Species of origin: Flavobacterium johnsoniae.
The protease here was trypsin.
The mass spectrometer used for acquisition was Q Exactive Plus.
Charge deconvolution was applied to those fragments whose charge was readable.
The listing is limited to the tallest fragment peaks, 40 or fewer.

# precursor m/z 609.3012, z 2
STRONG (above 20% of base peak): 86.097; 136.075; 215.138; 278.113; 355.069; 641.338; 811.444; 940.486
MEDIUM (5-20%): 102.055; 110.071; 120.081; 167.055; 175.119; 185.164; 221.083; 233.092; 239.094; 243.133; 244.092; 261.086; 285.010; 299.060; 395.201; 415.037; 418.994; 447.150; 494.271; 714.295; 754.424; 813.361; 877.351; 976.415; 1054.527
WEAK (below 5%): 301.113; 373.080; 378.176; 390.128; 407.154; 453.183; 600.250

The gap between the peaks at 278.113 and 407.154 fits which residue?
Between the peaks lies a gap of 129.041, matching glutamate (E), for which the residue mass is 129.043.

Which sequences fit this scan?
#1 YNEGIFVGYR	secure, 99%

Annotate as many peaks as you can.
imm(L/I) 86.097 | imm(E) 102.055 | imm(F) 120.081 | imm(Y) 136.075 | y1 175.119 | internal NE 244.092 | b2-NH3 261.086 | b2 278.113 | internal NEG 301.113 | y3-NH3 378.176 | b3-NH3 390.128 | y3 395.201 | b3 407.154 | b4-NH3 447.150 | y4 494.271 | y5 641.338 | y6 754.424 | y7 811.444 | y8 940.486 | y9 1054.527